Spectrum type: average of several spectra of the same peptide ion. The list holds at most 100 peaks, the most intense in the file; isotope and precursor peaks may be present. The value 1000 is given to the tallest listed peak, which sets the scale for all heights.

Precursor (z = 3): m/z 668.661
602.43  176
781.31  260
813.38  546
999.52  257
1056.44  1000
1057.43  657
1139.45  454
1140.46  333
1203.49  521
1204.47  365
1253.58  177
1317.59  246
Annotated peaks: 813.38 y6+, 999.52 y7+ +W, 1056.44 y8+ +G, 1203.49 y9+ +M(ox), 602.43 y9++, 781.31 y12-NH3++, 1057.43 y8+ iso1, 1204.47 y9+ iso1
ID: LVVDNFLM(ox)GWWDHVEK
Confidence: 0.90
Other possibilities: none
Elemental formula: C94H134N22O25S; Intensity explained: 76%; Bond coverage: 4 of 15

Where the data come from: The analysed material came from Zea mays. Acquired with HCD fragmentation. MS2 resolution: low (0.5 m/z tolerance).